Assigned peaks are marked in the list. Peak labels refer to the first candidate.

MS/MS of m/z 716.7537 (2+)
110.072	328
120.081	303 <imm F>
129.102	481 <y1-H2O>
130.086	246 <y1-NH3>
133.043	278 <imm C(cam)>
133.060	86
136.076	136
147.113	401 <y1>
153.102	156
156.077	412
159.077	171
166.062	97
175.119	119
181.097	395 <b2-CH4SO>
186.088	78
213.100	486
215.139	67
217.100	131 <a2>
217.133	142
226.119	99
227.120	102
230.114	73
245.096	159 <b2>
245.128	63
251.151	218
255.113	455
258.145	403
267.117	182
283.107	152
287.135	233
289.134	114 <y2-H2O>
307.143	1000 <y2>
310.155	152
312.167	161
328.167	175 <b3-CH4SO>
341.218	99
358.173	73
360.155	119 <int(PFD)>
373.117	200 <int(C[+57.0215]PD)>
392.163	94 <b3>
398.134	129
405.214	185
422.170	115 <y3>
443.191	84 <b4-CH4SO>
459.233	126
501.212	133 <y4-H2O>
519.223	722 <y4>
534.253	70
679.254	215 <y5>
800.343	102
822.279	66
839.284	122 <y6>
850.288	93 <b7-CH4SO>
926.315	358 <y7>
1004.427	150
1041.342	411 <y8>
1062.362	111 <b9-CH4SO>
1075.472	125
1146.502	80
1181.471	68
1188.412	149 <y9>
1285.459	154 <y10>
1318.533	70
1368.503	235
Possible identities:
- M[+15.9949]PFDSC[+57.0215]C[+57.0215]PDC[+57.0215]K | very strong, 99%
Molecular formula: C56H85N15O21S4
Calculated monoisotopic mass: 1431.4927 Da
Mass error: +0.1 ppm
Share of listed intensity explained: 52%
Observed mass: 1431.493 Da
Residues the ladder does not order: none

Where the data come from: The study's record names Spodoptera frugiperda and Trichoplusia ni. Conditions of this sample: strain: Sf21; material: cells; extract: tryptic peptides, high pH reversed-phase prefractionated; method: MaxQuant Andromeda peak list, HCD FTMS. The enzyme used for digestion was trypsin. These are deconvoluted peaks, so an ion of higher charge, the precursor included, can appear at its 1+ m/z.